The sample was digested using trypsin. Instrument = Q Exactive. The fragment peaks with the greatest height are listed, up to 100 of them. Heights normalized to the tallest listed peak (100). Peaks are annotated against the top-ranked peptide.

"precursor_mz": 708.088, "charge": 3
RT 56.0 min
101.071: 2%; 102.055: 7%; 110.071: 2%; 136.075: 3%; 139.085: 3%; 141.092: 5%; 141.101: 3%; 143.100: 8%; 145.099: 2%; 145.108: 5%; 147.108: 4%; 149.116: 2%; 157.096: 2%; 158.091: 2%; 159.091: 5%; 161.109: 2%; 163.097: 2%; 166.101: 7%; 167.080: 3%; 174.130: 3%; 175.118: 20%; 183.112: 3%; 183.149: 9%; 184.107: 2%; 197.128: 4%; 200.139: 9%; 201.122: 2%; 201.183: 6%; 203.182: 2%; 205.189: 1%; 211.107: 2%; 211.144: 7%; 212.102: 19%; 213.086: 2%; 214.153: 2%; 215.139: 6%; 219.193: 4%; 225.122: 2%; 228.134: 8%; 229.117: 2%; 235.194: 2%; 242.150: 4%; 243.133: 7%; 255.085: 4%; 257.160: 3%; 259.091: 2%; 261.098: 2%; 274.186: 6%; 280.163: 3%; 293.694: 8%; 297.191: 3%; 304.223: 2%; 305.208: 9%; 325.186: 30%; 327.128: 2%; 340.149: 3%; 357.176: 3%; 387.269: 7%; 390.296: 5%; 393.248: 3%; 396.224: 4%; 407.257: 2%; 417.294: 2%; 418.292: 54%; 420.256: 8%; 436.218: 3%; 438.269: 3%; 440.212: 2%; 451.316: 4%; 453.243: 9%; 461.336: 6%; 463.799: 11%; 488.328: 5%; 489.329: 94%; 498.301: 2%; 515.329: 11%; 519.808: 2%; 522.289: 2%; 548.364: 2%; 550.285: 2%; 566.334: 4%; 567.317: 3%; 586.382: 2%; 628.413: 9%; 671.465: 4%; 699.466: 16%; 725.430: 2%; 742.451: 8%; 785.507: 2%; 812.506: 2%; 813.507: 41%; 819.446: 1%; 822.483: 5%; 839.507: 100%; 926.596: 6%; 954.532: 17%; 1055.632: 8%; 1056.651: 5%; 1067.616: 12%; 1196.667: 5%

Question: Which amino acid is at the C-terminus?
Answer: Arginine, i.e. R.

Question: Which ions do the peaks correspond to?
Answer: imm Q (101.07) | imm E (102.06) | y1-NH3 (158.09) | y1 (175.12) | PL-CO internal (183.15) | PN-CO internal (184.11) | LN-CO internal (200.14) | ID-CO internal (201.12) | PL internal (211.14) | PN internal (212.10) | DP internal (213.09) | IQ-CO internal (214.15) | LE-CO internal (215.14) | LE-H2O internal (225.12) | LN internal (228.13) | ID internal (229.12) | IQ internal (242.15) | LE internal (243.13) | y2-NH3 (257.16) | y2 (274.19) | PLN internal (325.19) | DPN internal (327.13) | NLE internal (357.18) | y3 (387.27) | a1 (390.30) | APLN internal (396.22) | b1 (418.29) | y7++ (420.26) | PLNL internal (438.27) | IDPN internal (440.21) | PNIQ internal (453.24) | a2 (461.34) | b2 (489.33) | y4-NH3 (498.30) | y4 (515.33) | b3 (586.38) | y5 (628.41) | b4 (699.47) | y6-NH3 (725.43) | y6 (742.45) | b5 (813.51) | y7-NH3 (822.48) | y7 (839.51) | b6 (926.60) | y8 (954.53) | b7 (1055.63) | y9 (1067.62) | y10 (1196.67)

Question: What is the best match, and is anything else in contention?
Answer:
- (itraq8)-LAPLNLEIDPNIQIVR (0.99)

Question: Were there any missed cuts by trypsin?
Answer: No, none.